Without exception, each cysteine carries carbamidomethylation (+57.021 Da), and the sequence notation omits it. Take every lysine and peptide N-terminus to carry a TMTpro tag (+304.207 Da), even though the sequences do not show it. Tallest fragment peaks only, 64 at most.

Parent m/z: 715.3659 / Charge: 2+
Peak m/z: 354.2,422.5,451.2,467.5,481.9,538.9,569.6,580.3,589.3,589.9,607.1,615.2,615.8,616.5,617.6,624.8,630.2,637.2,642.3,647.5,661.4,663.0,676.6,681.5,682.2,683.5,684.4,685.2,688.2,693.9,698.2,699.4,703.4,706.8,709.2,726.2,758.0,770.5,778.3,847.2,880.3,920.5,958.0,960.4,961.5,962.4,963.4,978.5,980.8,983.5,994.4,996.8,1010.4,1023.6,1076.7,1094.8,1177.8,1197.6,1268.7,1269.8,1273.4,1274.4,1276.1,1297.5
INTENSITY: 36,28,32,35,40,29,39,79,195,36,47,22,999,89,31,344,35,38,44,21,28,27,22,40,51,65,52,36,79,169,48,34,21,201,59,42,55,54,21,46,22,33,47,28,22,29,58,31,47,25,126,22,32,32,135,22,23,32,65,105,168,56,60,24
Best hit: NSQSGNALTAY
Confidence: 0.80
Measured neutral mass: 1428.717 Da
Interpreted peaks: 354.2 = y3; 616.5 = b3-H2O; 617.6 = b3-H2O isotope; 703.4 = b4-H2O; 963.4 = b7; 994.4 = y10-NH3; 1076.7 = b8

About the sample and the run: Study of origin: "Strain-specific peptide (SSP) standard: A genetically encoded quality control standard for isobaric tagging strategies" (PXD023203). In terms of species, the sample is from Mus musculus. Conditions of this sample: material: liver; mixed channels: liver from 8 mouse strains (129S1/SvImJ, A/J, C57BL/6J, CAST/EiJ, NOD/ShiLtJ, NZO/HlLtJ, PWK/PhJ, WSB/EiJ). Digestion of the proteins employed trypsin. Mass spectrometer: Orbitrap Eclipse. Fragmentation method: CID. Fragment tolerance: 0.5 m/z.